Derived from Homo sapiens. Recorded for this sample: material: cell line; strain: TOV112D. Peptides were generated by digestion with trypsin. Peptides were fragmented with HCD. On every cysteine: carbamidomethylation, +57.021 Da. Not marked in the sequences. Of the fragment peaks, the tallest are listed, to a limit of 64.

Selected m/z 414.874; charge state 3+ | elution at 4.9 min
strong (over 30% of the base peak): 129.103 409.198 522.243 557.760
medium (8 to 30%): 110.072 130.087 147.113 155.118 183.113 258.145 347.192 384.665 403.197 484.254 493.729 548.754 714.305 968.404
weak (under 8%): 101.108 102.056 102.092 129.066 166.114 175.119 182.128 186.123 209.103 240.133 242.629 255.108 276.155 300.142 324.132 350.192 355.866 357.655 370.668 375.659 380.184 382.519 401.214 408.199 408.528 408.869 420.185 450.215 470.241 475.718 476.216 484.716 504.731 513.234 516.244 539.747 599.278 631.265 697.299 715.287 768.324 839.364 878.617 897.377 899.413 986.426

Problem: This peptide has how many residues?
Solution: Residue count: 12.

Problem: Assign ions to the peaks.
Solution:
147.11 y1 +K
276.16 y2 +E
347.19 y3 +A
484.25 y4 +H
242.63 y4++
599.28 y5 +D
300.14 y5++
714.31 y6 +N[+0.9840]
357.66 y6++
899.41 y8 +GK
450.22 y8++
493.73 y9++ +S
522.24 y10++ +G
557.76 y11++ +A
401.21 b5
380.18 b8++ +KN[+0.9840]D
548.75 b11++ +HAE
129.10 y1-H2O
130.09 y1-NH3
258.15 y2-H2O
513.23 y10-H2O++
182.13 b2-H2O
183.11 b2-NH3
240.13 b3-NH3
475.72 b10-NH3++
539.75 b11-H2O++
101.11 a1
408.87 precursor-H2O+++
409.20 precursor-NH3+++
129.07 internal-AG
186.12 internal-GK
209.10 internal-HA
324.13 internal-DHA
102.06 immonium E
110.07 immonium H

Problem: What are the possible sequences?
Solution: KAGSGKN[+0.9840]DHAEK (almost certain)

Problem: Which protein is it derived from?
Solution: Ran-specific GTPase-activating protein (RANBP1, P43487), residues 168 to 179.

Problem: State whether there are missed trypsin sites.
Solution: Cleavage was missed after K1 and K6, for a total of 2.

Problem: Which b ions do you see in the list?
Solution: b5, b8 and b11.